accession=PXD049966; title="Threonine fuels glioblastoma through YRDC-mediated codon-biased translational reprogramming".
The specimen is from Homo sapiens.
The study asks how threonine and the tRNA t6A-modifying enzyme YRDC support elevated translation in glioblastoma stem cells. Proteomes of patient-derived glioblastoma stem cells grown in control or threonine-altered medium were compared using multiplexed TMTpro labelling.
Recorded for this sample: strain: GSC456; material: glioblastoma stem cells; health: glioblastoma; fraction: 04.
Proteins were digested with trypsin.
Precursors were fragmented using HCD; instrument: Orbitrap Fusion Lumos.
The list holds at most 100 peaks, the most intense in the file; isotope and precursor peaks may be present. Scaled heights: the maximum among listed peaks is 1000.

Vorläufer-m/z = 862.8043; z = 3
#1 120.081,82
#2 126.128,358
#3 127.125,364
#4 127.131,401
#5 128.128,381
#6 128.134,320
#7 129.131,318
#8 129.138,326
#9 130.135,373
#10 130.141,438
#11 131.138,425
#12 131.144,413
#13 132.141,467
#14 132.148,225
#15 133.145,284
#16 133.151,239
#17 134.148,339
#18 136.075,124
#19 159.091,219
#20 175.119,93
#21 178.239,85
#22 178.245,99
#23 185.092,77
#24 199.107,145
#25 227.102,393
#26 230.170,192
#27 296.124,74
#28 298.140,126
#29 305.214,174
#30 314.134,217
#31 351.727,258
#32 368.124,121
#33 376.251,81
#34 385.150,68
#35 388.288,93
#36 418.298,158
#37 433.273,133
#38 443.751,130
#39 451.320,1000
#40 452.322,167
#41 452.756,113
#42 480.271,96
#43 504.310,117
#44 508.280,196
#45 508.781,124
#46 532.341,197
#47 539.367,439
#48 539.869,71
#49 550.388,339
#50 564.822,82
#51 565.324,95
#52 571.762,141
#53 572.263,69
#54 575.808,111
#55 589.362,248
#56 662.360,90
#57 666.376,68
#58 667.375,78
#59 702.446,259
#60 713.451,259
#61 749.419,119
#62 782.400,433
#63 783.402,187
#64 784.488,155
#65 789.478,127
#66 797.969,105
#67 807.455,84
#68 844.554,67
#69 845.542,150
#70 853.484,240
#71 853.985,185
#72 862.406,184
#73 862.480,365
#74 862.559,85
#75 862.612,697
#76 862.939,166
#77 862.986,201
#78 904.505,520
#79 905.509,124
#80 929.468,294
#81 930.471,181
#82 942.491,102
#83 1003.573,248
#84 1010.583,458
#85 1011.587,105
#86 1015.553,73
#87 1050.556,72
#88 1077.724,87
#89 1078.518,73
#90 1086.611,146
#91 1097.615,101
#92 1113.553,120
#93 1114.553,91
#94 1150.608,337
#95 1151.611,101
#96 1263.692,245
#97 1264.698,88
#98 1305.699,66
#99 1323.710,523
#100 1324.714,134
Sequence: [TMTpro]-GAVGLSDVM[Oxidation]IPESPEAYVK[TMTpro] (99%)
Modified residues: a TMTpro tag on the N-terminus, oxidation on M9 and a TMTpro tag on K19
Elemental formula: C103[13C]14H190N22[15N]4O36S
Matched intensity: 60%
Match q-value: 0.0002
Measured neutral mass: 2585.391 Da
Matched peaks: tag reporter = 126.128, tag reporter = 127.125, tag reporter = 127.131, tag reporter = 128.128, tag reporter = 128.134, tag reporter = 129.131, tag reporter = 129.138, tag reporter = 130.135, tag reporter = 130.141, tag reporter = 131.138, tag reporter = 131.144, tag reporter = 132.141, tag reporter = 132.148, tag reporter = 133.145, tag reporter = 133.151, tag reporter = 134.148, imm(Y) = 136.075, int. PES-18 = 296.124, int. PEA = 298.140, cleaved tag = 305.214, int. PES = 314.134, b2 = 433.273, y1 = 451.320, y1+i = 452.322, b3 = 532.341, y2 = 550.388, b4 = 589.362, y9(2+) = 662.360, b5 = 702.446, y3 = 713.451, y4 = 784.488, b6 = 789.478, b7 = 904.505, b7+i = 905.509, b8 = 1003.573, y6 = 1010.583, y6+i = 1011.587, b9-64 = 1086.611, y7 = 1097.615, b9 = 1150.608, b9+i = 1151.611, b10 = 1263.692, b10+i = 1264.698, y9-18 = 1305.699, y9 = 1323.710, y9+i = 1324.714